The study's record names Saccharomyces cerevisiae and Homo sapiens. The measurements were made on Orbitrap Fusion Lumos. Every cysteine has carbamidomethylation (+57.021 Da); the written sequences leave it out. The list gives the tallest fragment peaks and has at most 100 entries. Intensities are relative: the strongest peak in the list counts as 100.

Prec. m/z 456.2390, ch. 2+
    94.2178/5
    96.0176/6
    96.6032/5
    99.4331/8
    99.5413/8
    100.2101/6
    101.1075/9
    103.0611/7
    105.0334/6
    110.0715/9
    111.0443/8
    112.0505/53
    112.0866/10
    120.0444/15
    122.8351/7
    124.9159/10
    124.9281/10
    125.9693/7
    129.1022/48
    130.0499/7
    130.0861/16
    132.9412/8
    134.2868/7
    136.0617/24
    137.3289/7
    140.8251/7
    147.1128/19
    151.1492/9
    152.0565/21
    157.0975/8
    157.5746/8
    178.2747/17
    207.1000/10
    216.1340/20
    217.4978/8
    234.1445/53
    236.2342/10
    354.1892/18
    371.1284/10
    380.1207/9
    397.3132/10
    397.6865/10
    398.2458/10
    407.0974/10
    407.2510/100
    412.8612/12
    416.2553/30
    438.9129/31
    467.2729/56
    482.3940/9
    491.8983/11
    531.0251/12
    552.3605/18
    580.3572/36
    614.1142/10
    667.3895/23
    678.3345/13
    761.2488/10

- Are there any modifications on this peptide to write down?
  Yes, list phosphorylation on T3.

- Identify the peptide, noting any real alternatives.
  RNT[Phospho]LISK
How sure: firm

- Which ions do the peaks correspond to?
  147.1128 = y1 +K, 234.1445 = y2 +S, 678.3345 = b5, 129.1022 = y1-H2O, 130.0861 = y1-NH3, 216.1340 = y2-H2O, 354.1892 = b3-H3PO4, 467.2729 = b4-H3PO4, 580.3572 = b5-H3PO4, 667.3895 = b6-H3PO4, 407.2510 = p-H3PO4²⁺, 101.1075 = Imm-K, 112.0866 = Imm-R-NH3

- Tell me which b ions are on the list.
  b5.